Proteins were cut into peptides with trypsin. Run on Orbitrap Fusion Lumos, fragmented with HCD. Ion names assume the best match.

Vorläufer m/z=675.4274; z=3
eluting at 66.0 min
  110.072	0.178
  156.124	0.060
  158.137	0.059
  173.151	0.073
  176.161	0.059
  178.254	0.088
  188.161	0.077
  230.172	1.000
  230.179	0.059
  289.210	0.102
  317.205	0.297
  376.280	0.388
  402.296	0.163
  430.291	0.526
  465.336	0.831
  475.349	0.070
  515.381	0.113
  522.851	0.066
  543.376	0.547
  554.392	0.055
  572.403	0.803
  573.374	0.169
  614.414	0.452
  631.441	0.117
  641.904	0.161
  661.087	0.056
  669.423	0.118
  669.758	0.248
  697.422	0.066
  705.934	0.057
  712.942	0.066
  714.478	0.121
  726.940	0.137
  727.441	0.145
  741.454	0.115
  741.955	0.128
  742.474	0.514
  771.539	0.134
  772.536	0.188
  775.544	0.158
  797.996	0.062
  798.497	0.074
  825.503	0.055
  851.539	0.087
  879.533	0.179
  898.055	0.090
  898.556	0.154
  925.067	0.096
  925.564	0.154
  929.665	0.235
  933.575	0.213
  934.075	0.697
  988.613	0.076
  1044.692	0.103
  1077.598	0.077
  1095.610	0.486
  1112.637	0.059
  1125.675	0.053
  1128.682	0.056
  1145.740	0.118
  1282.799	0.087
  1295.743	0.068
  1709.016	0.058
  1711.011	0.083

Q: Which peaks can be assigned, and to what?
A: imm H at 110.072 | cleaved tag at 230.172 | a1 at 289.210 | b1 at 317.205 | y1 at 376.280 | a2 at 402.296 | b2 at 430.291 | y4++ at 465.336 | y2 at 475.349 | a3 at 515.381 | y5++ at 522.851 | b3 at 543.376 | y3-H2O at 554.392 | y3 at 572.403 | y6++ at 573.374 | b4 at 614.414 | y7++ at 641.904 | precursor-H2O+++ at 669.423 | precursor-NH3+++ at 669.758 | y8-NH3++ at 697.422 | y8++ at 705.934 | a5 at 714.478 | b9++ at 726.940 | b9++ 13C at 727.441 | y9++ at 741.454 | y9++ 13C at 741.955 | b5 at 742.474 | y10++ at 797.996 | y10++ 13C at 798.497 | a6 at 851.539 | b6 at 879.533 | y4 at 929.665 | y5 at 1044.692 | b8-H2O at 1077.598 | b8 at 1095.610 | y6 at 1145.740 | y7 at 1282.799

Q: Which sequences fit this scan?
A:
#1 [TMT6plex]-SLIAQHTDK[TMT6plex]PVK[TMT6plex] (99%)

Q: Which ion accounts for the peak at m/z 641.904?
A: m/z 641.904, ion y7++, the last 7 residues (HTDKPVK), charge 2+.